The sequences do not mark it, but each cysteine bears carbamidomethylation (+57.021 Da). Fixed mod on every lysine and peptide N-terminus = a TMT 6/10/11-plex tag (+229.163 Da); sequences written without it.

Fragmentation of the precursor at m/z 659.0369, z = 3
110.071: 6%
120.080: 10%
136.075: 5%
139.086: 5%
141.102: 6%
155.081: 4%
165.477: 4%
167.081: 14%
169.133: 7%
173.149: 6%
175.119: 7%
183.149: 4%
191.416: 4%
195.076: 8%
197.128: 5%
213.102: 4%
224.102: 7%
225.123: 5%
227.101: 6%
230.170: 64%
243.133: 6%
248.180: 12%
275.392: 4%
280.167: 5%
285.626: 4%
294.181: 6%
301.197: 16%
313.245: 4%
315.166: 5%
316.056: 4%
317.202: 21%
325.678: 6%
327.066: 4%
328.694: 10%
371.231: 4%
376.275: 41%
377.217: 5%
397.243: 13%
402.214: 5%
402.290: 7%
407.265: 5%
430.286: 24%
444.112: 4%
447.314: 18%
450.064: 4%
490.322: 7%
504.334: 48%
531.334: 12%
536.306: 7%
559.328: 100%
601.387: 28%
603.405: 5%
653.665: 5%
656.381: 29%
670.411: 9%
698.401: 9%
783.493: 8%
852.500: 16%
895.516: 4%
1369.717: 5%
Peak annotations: y1+ +K at 376.275, y2+ +A at 447.314, y3+ +G at 504.334, y4+ +P at 601.387, y4++ at 301.197, b1+ +S at 317.202, b2+ +L at 430.286, b3+ +E at 559.328, b4+ +P at 656.381, b6+ +PV at 852.500, y5-H3PO4+ at 670.411, y6-H3PO4+ at 783.493, a2+ at 402.290, a3+ at 531.334, internal-PG at 155.081, internal-PV-CO at 169.133, internal-PV at 197.128, internal-LE-H2O at 225.123, internal-EP at 227.101, internal-LE at 243.133, internal-PPV at 294.181, internal-PPVL at 407.265, internal-PPVLE at 536.306, tag ion at 230.170
Top hit: SLEPPVLELS(ph)PGAK (prob. 99%)
Modified residues: phosphorylation on S10 | Monoisotopic mass: 1974.0844 Da | Source protein: Lysine-specific demethylase 5A (KDM5A, P29375) | Location: 1429-1442 | Order taken from the database: P5-V6, L7-S10

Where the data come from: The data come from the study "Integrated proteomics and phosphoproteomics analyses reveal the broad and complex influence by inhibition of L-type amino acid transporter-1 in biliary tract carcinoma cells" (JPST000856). Organism(s): Homo sapiens. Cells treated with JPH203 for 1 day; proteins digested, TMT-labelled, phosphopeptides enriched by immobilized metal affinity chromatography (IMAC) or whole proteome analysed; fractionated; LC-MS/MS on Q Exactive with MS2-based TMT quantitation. Conditions of this sample: strain: HuCCT1; material: biliary tract cancer cells; extract: IMAC phosphopeptide enrichment. For digestion, trypsin was used. Recorded on Q Exactive.